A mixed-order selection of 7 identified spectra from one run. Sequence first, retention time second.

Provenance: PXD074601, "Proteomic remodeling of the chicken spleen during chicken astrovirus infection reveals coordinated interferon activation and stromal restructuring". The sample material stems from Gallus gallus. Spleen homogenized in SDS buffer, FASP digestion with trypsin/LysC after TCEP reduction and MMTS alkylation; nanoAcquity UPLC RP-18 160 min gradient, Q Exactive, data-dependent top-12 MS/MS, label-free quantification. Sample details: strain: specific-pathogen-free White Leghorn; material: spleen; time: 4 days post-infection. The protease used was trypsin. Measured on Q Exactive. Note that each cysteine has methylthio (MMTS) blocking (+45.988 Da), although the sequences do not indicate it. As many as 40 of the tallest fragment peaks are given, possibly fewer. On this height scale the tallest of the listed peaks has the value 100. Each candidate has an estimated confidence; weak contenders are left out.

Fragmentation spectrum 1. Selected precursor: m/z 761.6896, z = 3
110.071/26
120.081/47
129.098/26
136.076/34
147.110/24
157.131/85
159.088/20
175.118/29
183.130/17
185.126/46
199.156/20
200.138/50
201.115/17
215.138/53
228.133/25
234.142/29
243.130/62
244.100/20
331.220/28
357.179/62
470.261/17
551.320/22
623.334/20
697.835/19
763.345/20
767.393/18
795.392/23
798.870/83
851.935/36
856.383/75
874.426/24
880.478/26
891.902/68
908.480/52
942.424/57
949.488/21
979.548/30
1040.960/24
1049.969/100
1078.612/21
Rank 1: ALGGTTADAMCPILEFEADRR
Match probability: 0.99
Fragment annotation:
y(19)²⁺	1049.969
a(2)	157.131
y(13)²⁺	798.870
y(14)²⁺	856.383
y(15)²⁺	891.902
y(16)²⁺	942.424
immonium F	120.081
b(2)	185.126
y(1)	175.118
y(2)	331.220
int LGG	228.133
y(19)-H2O²⁺	1040.960
y(10)²⁺	623.334
y(12)²⁺	763.345
y(11)²⁺	697.835
RT: 145.4 min

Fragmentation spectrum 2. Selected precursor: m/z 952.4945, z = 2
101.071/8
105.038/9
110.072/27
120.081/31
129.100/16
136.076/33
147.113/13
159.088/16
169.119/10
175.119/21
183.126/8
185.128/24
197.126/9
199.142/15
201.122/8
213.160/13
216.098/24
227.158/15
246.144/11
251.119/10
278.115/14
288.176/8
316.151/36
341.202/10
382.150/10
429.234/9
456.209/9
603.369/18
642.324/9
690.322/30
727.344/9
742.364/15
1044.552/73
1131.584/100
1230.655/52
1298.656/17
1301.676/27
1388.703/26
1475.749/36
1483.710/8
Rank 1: SDLLSSAVSPSAADLLMAR
Match probability: 0.99
Fragment annotation:
y(11)	1131.584
y(10)	1044.552
y(12)	1230.655
b(3)	316.151
y(15)	1475.749
y(13)	1301.676
y(1)	175.119
y(5)	603.369
b(4)	429.234
int LS	201.122
RT: 137.3 min

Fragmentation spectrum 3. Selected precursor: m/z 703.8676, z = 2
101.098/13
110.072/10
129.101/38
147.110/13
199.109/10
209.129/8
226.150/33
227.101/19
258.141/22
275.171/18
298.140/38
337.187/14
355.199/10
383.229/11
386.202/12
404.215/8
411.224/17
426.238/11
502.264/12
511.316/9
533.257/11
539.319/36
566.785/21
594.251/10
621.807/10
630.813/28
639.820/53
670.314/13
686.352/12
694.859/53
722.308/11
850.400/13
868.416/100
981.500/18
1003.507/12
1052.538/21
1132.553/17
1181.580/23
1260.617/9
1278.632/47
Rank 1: KPEALPTHEEQK
Match probability: 0.99
Fragment annotation:
y(7)	868.416
y(11)²⁺	639.820
precursor-H2O²⁺	694.859
y(11)	1278.632
y(1)-H2O	129.101
int PEA	298.140
b(5)	539.319
b(11)²⁺	630.813
y(10)	1181.580
y(9)	1052.538
b(10)²⁺	566.785
int PE	227.101
y(8)	981.500
y(2)	275.171
int PEAL	411.224
b(10)	1132.553
b(3)-H2O	337.187
y(5)	670.314
y(7)-H2O	850.400
y(3)-H2O	386.202
b(9)²⁺	502.264
y(4)	533.257
int ALPT	383.229
int PTHEEQ	722.308
b(4)	426.238
int PTHEE	594.251
b(3)	355.199
int PT	199.109
b(11)-H2O²⁺	621.807
immonium H	110.072
b(11)	1260.617
y(3)	404.215
b(2)-NH3	209.129
RT: 21.0 min

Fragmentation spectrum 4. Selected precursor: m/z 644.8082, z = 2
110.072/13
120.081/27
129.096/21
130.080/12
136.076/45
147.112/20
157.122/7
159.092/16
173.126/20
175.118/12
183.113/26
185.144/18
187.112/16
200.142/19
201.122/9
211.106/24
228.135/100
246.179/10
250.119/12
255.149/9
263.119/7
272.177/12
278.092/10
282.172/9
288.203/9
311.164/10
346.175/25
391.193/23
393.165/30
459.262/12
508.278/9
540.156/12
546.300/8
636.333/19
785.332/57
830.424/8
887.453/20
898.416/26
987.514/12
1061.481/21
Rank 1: LNYLCGADFVK
Match probability: 0.99
Fragment annotation:
b(2)	228.135
y(7)	785.332
immonium Y	136.076
y(7)²⁺	393.165
immonium F	120.081
y(8)	898.416
b(2)-NH3	211.106
b(3)	391.193
y(9)	1061.481
y(1)	147.112
a(2)	200.142
y(6)	636.333
y(2)	246.179
y(4)	508.278
RT: 121.7 min

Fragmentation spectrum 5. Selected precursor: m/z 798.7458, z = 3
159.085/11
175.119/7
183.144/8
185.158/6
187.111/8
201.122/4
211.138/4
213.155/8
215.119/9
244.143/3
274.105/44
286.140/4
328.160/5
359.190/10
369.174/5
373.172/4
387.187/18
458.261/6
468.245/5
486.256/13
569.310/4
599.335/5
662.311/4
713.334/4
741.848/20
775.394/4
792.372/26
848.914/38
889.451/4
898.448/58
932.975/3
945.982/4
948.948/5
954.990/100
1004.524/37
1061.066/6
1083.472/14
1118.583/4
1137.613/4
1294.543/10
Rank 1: TGDLVIVLTGWRPGSGYTNTMR
Match probability: 0.99
Fragment annotation:
y(17)²⁺	954.990
y(16)²⁺	898.448
b(3)	274.105
y(15)²⁺	848.914
y(18)²⁺	1004.524
y(14)²⁺	792.372
y(13)²⁺	741.848
b(4)	387.187
b(5)	486.256
a(4)	359.190
y(1)	175.119
y(19)²⁺	1061.066
a(5)	458.261
b(4)-H2O	369.174
b(5)-H2O	468.245
b(6)	599.335
int GDL	286.140
y(20)²⁺	1118.583
y(12)²⁺	713.334
y(17)-H2O²⁺	945.982
y(16)-H2O²⁺	889.451
RT: 136.8 min

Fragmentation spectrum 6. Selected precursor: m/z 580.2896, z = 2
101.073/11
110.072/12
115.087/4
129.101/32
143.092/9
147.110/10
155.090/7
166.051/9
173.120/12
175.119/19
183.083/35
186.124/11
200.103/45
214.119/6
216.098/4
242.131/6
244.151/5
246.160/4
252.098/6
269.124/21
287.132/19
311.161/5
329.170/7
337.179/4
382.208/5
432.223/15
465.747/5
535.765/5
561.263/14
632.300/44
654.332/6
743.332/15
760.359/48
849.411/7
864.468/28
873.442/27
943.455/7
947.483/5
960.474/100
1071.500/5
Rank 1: AQSLQAEQER
Match probability: 0.99
Fragment annotation:
y(8)	960.474
y(6)	760.359
b(2)	200.103
y(5)	632.300
y(7)	873.442
b(3)-H2O	269.124
y(1)	175.119
b(3)	287.132
y(6)-NH3	743.332
y(3)	432.223
y(4)	561.263
y(8)-NH3	943.455
y(9)-H2O²⁺	535.765
b(4)-H2O	382.208
y(9)-NH3	1071.500
int QS	216.098
RT: 22.6 min

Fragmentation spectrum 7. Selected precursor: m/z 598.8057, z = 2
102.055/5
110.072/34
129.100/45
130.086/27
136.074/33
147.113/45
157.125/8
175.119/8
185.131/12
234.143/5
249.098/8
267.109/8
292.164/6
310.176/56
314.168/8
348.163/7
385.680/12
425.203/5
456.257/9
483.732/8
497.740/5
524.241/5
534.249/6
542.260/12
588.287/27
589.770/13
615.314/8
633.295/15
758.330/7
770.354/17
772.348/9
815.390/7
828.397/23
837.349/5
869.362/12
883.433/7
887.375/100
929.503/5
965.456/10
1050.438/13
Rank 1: LAELHNQSER
Match probability: 0.99
Fragment annotation:
immonium H	110.072
y(6)	770.354
y(5)	633.295
y(6)²⁺	385.680
b(2)	185.131
y(9)²⁺	542.260
y(1)	175.119
b(3)	314.168
y(7)	883.433
y(8)-H2O²⁺	497.740
immonium E	102.055
Probable co-eluting peptide: EEREVEDYK/2 at m/z 598.77, with y(1) 147.113, y(2) 310.176, y(3) 425.203, b(6) 772.348, b(7) 887.375, b(8) 1050.438
RT: 22.5 min